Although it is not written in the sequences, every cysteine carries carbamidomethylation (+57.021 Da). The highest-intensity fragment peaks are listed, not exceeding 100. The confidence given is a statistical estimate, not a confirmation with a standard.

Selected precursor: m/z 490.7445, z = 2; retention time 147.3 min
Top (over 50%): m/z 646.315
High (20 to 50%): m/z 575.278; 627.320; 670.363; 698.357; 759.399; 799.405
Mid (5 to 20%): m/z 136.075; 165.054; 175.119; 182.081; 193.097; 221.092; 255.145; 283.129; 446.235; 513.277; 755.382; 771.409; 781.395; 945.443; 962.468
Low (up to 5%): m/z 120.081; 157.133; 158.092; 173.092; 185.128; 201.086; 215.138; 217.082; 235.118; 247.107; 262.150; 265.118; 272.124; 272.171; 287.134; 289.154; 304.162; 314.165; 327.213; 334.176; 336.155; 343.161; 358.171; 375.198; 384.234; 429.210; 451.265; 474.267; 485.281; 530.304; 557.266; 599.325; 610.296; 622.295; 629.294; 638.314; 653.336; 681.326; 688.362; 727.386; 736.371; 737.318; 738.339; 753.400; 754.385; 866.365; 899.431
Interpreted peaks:
- 182.081: y1 +Y
- 283.129: y2 +T
- 327.213: b3 +RGL
- 384.234: b4 +G
- 513.277: b5 +E
- 627.320: b6 +N
- 314.165: b6++
- 698.357: b7 +A
- 799.405: b8 +T
- 265.118: y2-H2O
- 336.155: y3-H2O
- 610.296: b6-NH3
- 681.326: b7-NH3
- 781.395: b8-H2O
- 485.281: a5
- 599.325: a6
- 670.363: a7
- 771.409: a8
- 287.134: internal NAT
- 136.075: imm(Y)
Best hit: RGLGENATY
Confidence in the match: 0.99
Modifications: none | Formula: C41H65N13O15 | Calculated mass: 979.4723 Da | Precursor mass error: +2.2 ppm | Matched intensity: 41% | Precursor neutral mass: 979.474 Da | Peptide ends: one end was not made by the enzyme | Residues whose order the peaks leave open: R1-L3

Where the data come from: Organism: Schaalia odontolytica. Sample conditions: material: cell wall; medium: brain heart infusion (BHI) broth; time: 24 h growth; extract: mutanolysin-released cell wall proteins. Proteolysis was carried out with trypsin. Instrument: Orbitrap Fusion.